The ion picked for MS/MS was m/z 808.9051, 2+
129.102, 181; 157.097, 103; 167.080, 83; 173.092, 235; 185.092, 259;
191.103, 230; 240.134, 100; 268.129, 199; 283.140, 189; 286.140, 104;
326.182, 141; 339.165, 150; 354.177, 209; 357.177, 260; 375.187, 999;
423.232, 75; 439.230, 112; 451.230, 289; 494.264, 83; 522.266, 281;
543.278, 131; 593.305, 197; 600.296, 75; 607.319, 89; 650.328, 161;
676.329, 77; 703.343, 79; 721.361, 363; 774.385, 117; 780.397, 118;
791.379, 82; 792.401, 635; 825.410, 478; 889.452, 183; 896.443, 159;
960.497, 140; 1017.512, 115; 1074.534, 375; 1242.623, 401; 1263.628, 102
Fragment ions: y(4) (375.187), b(11) (792.401), y(10) (825.410), b(17) (1242.623), b(15) (1074.534), b(10) (721.361), b(6) (451.230), b(7) (522.266), y(4)-H2O (357.177), int(PS) (185.092), y(2)-H2O (173.092), y(2) (191.103), b(5) (354.177), int(PST-H2O) (268.129), b(8) (593.305), b(4) (283.140), b(12) (889.452), b(9) (650.328), y(11) (896.443), a(5) (326.182), b(13) (960.497), y(6) (543.278), b(11)-H2O (774.385), b(14) (1017.512), int(PAAGAA) (439.230), int(PST) (286.140), int(PS-CO) (157.097), y(16) (1263.628), int(APA) (240.134), int(PS-H2O) (167.080), y(7) (600.296), a(6) (423.232)
Candidate peptides:
- AGGPAPAAGAAPAGGPAPSTA, probability 0.99
Chemical formula: C69H109N21O24 | Precursor mass error: +0.1 ppm | Matched intensity: 90% | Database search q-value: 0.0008

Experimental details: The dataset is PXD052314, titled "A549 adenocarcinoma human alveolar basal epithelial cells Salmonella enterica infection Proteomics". Species listed for the study: Escherichia coli and Homo sapiens. Conditions of this sample: strain: A549; material: cells. Peptides analyzed as is, no protease digest. MS2 spectra: HCD, acquired on Orbitrap Exploris 480.